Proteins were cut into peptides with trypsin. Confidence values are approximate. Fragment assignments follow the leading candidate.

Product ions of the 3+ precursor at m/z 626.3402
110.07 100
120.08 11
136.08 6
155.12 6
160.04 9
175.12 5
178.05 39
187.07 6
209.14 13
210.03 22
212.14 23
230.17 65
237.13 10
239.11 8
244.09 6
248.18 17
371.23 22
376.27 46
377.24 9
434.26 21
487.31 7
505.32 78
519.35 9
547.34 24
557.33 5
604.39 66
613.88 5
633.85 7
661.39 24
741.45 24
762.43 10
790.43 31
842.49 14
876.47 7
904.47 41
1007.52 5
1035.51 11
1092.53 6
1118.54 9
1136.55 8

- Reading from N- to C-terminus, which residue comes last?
  That is lysine (K).

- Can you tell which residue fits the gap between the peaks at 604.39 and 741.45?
  The difference is 137.06, which corresponds to histidine (H), residue mass 137.06.

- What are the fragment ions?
  110.07	immonium H
120.08	immonium F
209.14	HV-CO internal
230.17	tag ion
237.13	HV internal
239.11	TH internal
244.09	NE internal
371.23	y4++
376.27	y1
377.24	b1
434.26	b2
487.31	y2-H2O
505.32	y2
519.35	a3
547.34	b3
604.39	y3
661.39	b4
741.45	y4
762.43	a5
790.43	b5
842.49	y5
876.47	a6
904.47	b6
1007.52	a7
1035.51	b7
1118.54	b8-H2O
1136.55	b8

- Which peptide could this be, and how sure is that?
  (tmt)-FGINENMTHVEK(tmt)
Est. probability: 99%

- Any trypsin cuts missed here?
  Zero.

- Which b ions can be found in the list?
  b1, b2, b3, b4, b5, b6, b7 and b8.

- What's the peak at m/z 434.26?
  Ion: b2. m/z: 434.26. Corresponds to the first 2 residues (FG), charge 1+.